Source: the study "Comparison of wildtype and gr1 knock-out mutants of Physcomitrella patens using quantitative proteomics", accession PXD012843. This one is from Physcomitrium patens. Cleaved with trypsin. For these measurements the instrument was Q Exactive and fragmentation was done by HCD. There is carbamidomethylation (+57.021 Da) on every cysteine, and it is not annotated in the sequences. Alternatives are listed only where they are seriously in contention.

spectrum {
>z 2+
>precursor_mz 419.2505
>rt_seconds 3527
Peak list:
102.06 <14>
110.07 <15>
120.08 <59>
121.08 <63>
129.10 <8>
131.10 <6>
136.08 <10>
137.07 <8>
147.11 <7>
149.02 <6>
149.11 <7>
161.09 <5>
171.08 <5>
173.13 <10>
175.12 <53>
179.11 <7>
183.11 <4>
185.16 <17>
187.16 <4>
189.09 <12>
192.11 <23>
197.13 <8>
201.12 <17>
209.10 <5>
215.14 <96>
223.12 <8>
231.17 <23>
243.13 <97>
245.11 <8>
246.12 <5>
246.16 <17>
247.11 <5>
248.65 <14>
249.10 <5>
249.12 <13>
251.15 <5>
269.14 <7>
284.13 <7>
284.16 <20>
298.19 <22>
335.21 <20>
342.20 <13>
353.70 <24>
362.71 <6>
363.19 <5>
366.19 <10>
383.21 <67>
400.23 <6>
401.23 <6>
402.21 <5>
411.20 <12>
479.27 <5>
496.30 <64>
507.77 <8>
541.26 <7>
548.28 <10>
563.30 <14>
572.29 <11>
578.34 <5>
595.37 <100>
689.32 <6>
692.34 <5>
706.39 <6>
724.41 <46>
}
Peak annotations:
175.12	y1 +R
246.16	y2 +A
383.21	y3 +H
496.30	y4 +I
248.65	y4++
595.37	y5 +V
298.19	y5++
724.41	y6 +E
362.71	y6++
243.13	b2 +LE
342.20	b3 +V
366.19	y3-NH3
479.27	y4-NH3
578.34	y5-NH3
706.39	y6-H2O
353.70	y6-H2O++
215.14	a2
209.10	internal HA
251.15	internal IH
102.06	imm. E
110.07	imm. H
Top hit: LEVIHAR
Est. probability: 0.99
Molecular formula: C37H64N12O10 | Calculated monoisotopic mass: 836.4868 Da | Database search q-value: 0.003 | Termini: one end was not made by the enzyme | Order not fixed by the main ion series: none